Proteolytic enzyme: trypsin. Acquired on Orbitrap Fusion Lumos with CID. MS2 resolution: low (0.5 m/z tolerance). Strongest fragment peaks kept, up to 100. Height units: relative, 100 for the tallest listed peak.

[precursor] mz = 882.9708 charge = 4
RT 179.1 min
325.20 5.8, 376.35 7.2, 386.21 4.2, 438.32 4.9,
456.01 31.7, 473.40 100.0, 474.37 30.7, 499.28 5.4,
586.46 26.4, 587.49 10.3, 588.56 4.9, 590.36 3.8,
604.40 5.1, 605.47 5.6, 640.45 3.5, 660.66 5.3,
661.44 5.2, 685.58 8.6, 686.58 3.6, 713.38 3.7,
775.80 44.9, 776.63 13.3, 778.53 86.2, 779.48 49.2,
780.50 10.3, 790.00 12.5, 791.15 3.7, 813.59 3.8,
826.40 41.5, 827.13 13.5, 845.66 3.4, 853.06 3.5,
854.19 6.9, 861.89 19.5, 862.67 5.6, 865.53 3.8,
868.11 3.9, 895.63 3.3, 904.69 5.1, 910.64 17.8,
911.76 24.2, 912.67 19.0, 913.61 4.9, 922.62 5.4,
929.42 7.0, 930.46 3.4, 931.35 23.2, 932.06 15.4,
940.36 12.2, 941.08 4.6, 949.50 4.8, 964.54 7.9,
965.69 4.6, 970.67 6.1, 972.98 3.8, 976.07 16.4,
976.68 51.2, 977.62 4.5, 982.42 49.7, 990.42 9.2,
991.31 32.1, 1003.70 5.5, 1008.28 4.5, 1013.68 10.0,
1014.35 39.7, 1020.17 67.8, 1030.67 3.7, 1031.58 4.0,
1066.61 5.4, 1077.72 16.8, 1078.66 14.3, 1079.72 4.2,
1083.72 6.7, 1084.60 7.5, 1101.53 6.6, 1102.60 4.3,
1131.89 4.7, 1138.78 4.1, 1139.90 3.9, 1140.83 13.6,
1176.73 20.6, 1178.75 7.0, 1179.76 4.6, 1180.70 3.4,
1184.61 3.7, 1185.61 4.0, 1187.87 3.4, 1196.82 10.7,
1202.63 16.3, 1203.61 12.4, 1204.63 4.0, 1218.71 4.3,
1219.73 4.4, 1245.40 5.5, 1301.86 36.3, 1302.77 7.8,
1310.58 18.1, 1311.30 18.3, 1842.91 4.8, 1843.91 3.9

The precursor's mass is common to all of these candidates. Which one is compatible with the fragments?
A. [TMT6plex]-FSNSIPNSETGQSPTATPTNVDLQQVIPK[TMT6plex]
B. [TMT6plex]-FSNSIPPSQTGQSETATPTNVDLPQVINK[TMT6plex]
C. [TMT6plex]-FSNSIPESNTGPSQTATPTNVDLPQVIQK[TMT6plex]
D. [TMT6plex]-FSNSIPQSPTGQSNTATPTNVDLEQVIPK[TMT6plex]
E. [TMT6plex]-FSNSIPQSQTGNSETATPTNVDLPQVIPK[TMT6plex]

Option E: [TMT6plex]-FSNSIPQSQTGNSETATPTNVDLPQVIPK[TMT6plex]. The counts of b and y ions that match are 9 for A, 4 for B, 6 for C, 10 for D and 18 for E.

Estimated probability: 0.99
Marked peaks: 473.40 y2 | 778.53 b5 | 1020.17 y17 2+ | 976.68 y16 2+ | 779.48 b5 iso1 | 775.80 y12 2+ | 826.40 y13 2+ | 456.01 y6 2+ | 474.37 y2 iso1 | 586.46 y3 | 931.35 b16-H2O 2+ | 861.89 y14 2+ | 1310.58 b23 2+ | 910.64 y6 | 940.36 b16 2+ | 587.49 y3 iso1 | 990.42 b17 2+ | 685.58 y4 | 376.35 y1 | 854.19 b14 2+ | 1003.70 b7 | 904.69 b15 2+ | 1218.71 b9 | 1138.78 y8 | 813.59 y5 | 686.58 y4 iso1